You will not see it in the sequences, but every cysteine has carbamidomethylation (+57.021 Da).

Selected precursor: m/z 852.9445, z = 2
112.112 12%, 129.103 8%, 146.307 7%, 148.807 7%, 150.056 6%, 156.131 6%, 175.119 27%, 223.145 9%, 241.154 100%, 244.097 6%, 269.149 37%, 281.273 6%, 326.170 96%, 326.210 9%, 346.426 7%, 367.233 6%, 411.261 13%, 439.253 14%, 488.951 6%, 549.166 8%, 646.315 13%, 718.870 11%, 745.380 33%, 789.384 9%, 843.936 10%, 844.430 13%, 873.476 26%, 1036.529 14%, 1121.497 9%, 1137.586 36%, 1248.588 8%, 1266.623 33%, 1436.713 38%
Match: (+26.02)-ELGLETYKVNEVER
Probability: 0.90
Modifications: an acetaldehyde adduct on the N-terminus
Theoretical neutral mass: 1703.8730 Da
Error: +0.8 ppm
Explained intensity: 74%
Precursor neutral mass: 1703.874 Da
Matched peaks: 175.119 (y1), 241.154 (a2), 269.149 (b2), 326.170 (b3), 411.261 (a4), 439.253 (b4), 646.315 (y5), 718.870 (y12^2+), 745.380 (y6), 843.936 (parent-H2O^2+), 844.430 (parent-NH3^2+), 873.476 (y7), 1036.529 (y8), 1137.586 (y9), 1266.623 (y10)

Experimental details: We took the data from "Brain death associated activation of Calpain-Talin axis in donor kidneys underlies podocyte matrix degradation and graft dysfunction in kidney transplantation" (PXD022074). The specimen is from Homo sapiens. Protease: trypsin. Data were collected on Q Exactive HF.